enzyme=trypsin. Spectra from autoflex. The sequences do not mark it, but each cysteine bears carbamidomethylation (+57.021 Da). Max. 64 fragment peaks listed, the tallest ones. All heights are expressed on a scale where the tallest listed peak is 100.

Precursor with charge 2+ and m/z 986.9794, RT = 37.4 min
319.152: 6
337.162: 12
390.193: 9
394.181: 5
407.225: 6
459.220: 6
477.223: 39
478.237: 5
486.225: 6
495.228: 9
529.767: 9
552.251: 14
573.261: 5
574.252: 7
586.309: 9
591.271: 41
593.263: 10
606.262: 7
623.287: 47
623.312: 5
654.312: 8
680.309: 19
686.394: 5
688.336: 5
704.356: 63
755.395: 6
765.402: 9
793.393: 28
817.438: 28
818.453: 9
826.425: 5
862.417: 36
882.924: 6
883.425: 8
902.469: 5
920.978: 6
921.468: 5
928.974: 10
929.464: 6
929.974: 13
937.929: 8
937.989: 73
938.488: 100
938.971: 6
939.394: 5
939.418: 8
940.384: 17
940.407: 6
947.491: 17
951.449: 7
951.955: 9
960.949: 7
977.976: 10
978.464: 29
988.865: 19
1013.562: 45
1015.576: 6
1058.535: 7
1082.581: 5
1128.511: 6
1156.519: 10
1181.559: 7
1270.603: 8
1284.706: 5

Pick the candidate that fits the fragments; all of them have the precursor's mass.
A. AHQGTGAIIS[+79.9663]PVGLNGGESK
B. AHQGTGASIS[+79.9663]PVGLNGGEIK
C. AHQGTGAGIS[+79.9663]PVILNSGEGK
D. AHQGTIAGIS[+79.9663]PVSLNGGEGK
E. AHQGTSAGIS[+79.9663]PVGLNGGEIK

Answer: C (AHQGTGAGIS[+79.9663]PVILNSGEGK).

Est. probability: 0.99
Labelled peaks:
m/z 390.19: y4
m/z 477.22: y5
m/z 591.27: y6
m/z 704.36: y7
m/z 817.44: y8
m/z 1013.56: y10
m/z 882.92: y18++
m/z 951.45: y19++
m/z 337.16: b3
m/z 394.18: b4
m/z 495.23: b5
m/z 552.25: b6
m/z 623.29: b7
m/z 680.31: b8
m/z 793.39: b9
m/z 1156.52: b12
m/z 459.22: y5-H2O
m/z 573.26: y6-H2O
m/z 574.25: y6-NH3
m/z 1082.58: y11-H3PO4
m/z 902.47: y19-H3PO4++
m/z 319.15: b3-H2O
m/z 606.26: b7-NH3
m/z 862.42: b10-H3PO4
m/z 1058.54: b12-H3PO4
m/z 529.77: b12-H3PO4++
m/z 586.31: b13-H3PO4++
m/z 1284.71: b14-H3PO4
m/z 765.40: a9
m/z 1128.51: a12
m/z 937.99: precursor-H3PO4++
m/z 977.98: precursor-H2O++
m/z 978.46: precursor-NH3++
m/z 883.43: y18++ M+1
m/z 938.49: precursor-H3PO4++ M+1
m/z 951.96: y19++ M+1